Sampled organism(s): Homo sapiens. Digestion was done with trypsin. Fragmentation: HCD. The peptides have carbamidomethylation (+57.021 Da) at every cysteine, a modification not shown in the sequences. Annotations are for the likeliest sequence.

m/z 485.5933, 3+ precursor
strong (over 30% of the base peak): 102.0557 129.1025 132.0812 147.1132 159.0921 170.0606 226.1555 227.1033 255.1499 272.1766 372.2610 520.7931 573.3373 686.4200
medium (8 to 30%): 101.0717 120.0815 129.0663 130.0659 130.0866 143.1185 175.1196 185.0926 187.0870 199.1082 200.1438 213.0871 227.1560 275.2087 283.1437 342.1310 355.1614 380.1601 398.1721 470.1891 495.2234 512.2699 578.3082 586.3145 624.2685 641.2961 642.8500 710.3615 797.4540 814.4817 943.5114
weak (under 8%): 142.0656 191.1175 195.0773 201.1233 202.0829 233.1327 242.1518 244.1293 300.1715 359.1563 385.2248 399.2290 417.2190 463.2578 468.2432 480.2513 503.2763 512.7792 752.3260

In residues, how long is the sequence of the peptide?
Peptide length = 12 residues.

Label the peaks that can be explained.
147.11	y_1 +K
275.21	y_2 +K
372.26	y_3 +P
573.34	y_5 +SN
686.42	y_6 +L
814.48	y_7 +Q
520.79	y_9++ +PE
578.31	y_10++ +D
300.17	b_2 +WI
641.30	b_5 +DPE
129.10	y_1-H2O
130.09	y_1-NH3
797.45	y_7-NH3
399.23	y_7-NH3++
463.26	y_8-H2O++
752.33	b_6-NH3
272.18	a_2
185.09	internal DP-CO
199.11	internal PE-CO
201.12	internal LS
202.08	internal SN
213.09	internal DP
226.16	internal PK
227.10	internal PE
242.15	internal QL
342.13	internal DPE
355.16	internal PEQ
468.24	internal PEQL
470.19	internal DPEQ
101.07	imm(Q)
102.06	imm(E)
159.09	imm(W)

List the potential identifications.
WIDPEQLSNPKK (very strong)

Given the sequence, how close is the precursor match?
The m/z calculates to 485.5928, so the error is +1.1 ppm.

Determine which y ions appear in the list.
y1, y2, y3, y5, y6, y7, y9 and y10.

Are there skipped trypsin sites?
1 found, after K11.

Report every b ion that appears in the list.
b2 and b5.